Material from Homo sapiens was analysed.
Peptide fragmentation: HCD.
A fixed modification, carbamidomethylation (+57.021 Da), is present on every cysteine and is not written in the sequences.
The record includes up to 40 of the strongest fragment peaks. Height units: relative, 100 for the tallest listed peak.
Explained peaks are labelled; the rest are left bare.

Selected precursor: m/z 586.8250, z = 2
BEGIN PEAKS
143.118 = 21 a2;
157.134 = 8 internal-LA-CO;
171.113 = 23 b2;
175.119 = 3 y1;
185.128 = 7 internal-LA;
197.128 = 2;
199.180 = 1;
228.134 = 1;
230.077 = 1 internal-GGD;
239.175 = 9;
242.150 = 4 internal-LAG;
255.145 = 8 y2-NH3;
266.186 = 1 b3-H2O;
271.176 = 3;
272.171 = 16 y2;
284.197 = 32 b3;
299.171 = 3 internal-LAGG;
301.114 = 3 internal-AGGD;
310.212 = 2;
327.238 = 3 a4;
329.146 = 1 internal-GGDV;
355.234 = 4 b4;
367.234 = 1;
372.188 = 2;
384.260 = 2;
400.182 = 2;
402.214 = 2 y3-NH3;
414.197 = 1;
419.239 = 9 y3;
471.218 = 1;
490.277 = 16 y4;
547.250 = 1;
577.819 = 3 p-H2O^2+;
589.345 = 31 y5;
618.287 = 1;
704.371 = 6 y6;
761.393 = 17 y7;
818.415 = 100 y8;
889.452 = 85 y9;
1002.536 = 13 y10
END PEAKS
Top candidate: GLLAGGDVAFPR
Confidence: firm
Runners-up: none
Mods: none
Theoretical neutral mass: 1171.6350 Da
Matched intensity: 93%
Source protein: Phosphoethanolamine/phosphocholine phosphatase (PHOSPHO1, Q8TCT1)
Species: Homo sapiens
Residues whose order the peaks leave open: G1-L2